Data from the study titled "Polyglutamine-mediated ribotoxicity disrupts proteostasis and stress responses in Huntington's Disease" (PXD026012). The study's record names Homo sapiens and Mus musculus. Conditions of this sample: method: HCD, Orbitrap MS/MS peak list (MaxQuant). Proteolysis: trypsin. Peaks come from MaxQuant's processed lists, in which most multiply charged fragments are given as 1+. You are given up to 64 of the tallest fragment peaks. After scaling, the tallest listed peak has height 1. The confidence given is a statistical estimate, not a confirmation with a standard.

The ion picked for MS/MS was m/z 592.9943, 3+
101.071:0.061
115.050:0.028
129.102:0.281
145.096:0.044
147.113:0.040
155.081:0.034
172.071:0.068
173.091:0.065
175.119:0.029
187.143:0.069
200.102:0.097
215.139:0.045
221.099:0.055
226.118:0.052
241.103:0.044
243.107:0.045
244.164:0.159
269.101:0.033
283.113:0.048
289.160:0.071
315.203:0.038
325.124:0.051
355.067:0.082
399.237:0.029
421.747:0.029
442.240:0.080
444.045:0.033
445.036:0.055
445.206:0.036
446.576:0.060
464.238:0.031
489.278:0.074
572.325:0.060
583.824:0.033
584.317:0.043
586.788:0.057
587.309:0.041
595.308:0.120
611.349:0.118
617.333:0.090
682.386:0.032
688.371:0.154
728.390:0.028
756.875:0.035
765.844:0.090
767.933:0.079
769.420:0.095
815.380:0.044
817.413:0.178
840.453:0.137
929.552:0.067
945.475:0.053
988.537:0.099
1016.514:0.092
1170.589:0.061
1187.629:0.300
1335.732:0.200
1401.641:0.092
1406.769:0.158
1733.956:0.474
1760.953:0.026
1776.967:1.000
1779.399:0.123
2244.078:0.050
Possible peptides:
1. [Carbamyl]-AGAKAPAKAQASAPAQAPK [very likely, 85%]
2. another sequence or form [long shot, 15%]
Modifications: carbamylation on the N-terminus; Formula: C76H129N25O24; Calculated monoisotopic mass: 1775.9642 Da; Precursor mass error: -1.8 ppm; Intensity explained: 44%; Bonds covered: 13 of 18; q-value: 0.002; Protein match: Large ribosomal subunit protein eL29 (Rpl29, P47915); Species: Mus musculus; Neutral mass: 1775.961 Da; Residues the ladder does not order: P6-A7, K8-Q10, P14-Q16
Fragment ions:
147.113 y1
244.164 y2
315.203 y3
611.349 y6
682.386 y7
769.420 y8
840.453 y9
584.317 y12 2+
1335.732 y14
1406.769 y15
767.933 y16 2+
115.050 b1
172.071 b2
243.107 b3
442.240 b5
583.824 b13 2+
129.102 y1-H2O
587.309 precursor-NH3 3+
1776.967 precursor
101.071 Imm-Q